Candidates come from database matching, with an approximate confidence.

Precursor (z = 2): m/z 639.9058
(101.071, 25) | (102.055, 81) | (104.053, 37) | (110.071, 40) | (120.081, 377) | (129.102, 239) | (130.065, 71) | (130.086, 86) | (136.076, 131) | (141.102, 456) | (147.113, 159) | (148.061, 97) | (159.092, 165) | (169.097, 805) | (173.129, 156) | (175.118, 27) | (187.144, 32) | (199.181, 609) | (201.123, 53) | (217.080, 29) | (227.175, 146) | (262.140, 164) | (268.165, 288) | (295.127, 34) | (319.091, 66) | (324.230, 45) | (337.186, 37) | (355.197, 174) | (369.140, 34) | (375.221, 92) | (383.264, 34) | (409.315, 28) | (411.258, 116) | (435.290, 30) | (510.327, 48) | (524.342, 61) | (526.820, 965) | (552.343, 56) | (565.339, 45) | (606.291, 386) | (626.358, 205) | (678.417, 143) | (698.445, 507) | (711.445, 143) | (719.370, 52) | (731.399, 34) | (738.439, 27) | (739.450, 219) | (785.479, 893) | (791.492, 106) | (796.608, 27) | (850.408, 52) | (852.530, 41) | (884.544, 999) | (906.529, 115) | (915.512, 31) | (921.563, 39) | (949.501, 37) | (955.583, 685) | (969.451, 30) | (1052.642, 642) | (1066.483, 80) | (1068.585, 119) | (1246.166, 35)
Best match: LIPAVSPLLIDK
Conf.: 0.99
Other candidates: nothing close
PTMs: none | Elemental formula: C61H107N13O16 | Theoretical neutral mass: 1277.7959 Da | Precursor mass error: +0.9 ppm | Cleavages seen: 9 of 11 | Protein: Protein kinase domain-containing protein (SMACR_07848, A0A8S8ZTK9) | Location: 509-520 | Organism: Sordaria macrospora
Labelled peaks:
884.544 → y8
526.820 → y10^2+
785.479 → y7
169.097 → int PA
955.583 → y9
1052.642 → y10
199.181 → a2
698.445 → y6
141.102 → int PA-CO
268.165 → int PAV
129.102 → y1-H2O
355.197 → int PAVS
262.140 → y2
147.113 → y1
227.175 → b2
678.417 → b7
411.258 → int SPLL
375.221 → y3
130.086 → y1-NH3
552.343 → int PLLID
565.339 → int PAVSPL
324.230 → b3
Probably co-isolated: LRELNILSEMLPC(cam)TTK/3 at m/z 640.01, with y5 606.291, b5 626.358, b6 739.450, b7 852.530

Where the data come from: Species: Sordaria macrospora. Conditions of this sample: strain: R19027 (wild type); genotype: wild type; genome: PRJNA391581; material: mycelium; time: 7 days; medium: BMM liquid medium; method: trypsin digestion, pH 8. Proteolytic enzyme: trypsin.